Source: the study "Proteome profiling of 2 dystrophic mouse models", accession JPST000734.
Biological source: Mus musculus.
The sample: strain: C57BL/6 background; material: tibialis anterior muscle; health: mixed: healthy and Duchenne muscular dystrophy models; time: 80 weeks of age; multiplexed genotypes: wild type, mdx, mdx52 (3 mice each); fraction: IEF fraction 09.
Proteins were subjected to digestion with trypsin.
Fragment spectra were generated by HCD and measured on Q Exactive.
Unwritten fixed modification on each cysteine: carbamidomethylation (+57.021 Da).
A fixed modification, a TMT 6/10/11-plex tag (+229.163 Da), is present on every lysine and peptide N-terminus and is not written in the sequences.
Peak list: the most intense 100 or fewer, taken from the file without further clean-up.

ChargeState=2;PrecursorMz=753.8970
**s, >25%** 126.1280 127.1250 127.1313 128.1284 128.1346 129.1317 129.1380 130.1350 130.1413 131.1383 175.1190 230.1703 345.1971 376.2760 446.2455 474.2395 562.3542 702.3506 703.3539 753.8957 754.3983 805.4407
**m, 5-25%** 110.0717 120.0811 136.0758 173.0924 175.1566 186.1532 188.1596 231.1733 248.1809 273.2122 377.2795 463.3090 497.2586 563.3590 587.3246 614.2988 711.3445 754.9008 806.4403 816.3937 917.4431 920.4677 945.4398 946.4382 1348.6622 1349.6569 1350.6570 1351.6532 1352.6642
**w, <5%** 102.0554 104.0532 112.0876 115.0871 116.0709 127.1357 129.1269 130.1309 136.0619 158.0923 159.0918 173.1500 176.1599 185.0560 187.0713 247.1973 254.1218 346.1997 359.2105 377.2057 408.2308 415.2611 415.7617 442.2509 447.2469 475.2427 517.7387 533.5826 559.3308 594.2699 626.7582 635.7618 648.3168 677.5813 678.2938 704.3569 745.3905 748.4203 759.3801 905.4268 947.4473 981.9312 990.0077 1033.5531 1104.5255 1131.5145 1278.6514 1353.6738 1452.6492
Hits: {"DELDGGEWK": "near certain, 99%"}
Modifications: only the fixed ones
Chemical formula: C61[13C]8H105N13[15N]2O22
Calculated mass: 1505.7768 Da
Mass error: +1.8 ppm
Share of listed intensity explained: 82%
From protein: Integrin alpha-7 (Itga7, Q61738)
Protein's organism: Mus musculus
Precursor neutral mass: 1505.779 Da
Order taken from the database: none
Interpreted peaks:
376.28	y1
562.35	y2
748.42	y4
805.44	y5
920.47	y6
1033.55	y7
345.20	b1
474.24	b2
587.32	b3
702.35	b4
816.39	b6
945.44	b7
1131.51	b8
446.25	a2
559.33	a3
917.44	a7
753.90	prec(2+)
187.07	int(GE)
102.06	imm E
159.09	imm W
230.17	intact tag
126.13	reporter
127.13	reporter
127.13	reporter
127.14	reporter
128.13	reporter
128.13	reporter
129.13	reporter
129.13	reporter
129.14	reporter
130.13	reporter
130.14	reporter
130.14	reporter
131.14	reporter
231.17	intact tag iso1
346.20	b1 iso1
377.28	y1 iso1
447.25	a2 iso1
475.24	b2 iso1
563.36	y2 iso1
703.35	b4 iso1
704.36	b4 iso2
754.40	prec(2+) iso1
754.90	prec(2+) iso2
806.44	y5 iso1
946.44	b7 iso1
947.45	b7 iso2